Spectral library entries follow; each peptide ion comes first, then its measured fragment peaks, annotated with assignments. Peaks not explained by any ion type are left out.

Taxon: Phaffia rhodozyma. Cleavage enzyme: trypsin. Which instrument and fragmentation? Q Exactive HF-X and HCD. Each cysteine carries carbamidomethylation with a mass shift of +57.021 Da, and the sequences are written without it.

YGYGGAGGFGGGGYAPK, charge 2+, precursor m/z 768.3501
120.081 104 F immonium; 129.102 85 y1-H2O; 136.076 999 Y immonium; 147.112 82 y1; 193.097 87 a2; 221.092 220 b2;
226.155 44 y2-H2O; 243.109 49 int GGAG; 244.165 408 y2; 278.114 116 int GYG; 315.202 138 y3; 335.135 72 int GYGG;
551.224 41 b6-H2O; 649.327 77 y7; 706.351 268 y8; 759.345 53 prec-H2O++; 759.841 80 prec-NH3++; 853.417 90 y9;
910.445 129 y10; 967.463 413 y11; 1038.497 107 y12; 1095.518 146 y13; 1152.544 336 y14
Confidence in the match: high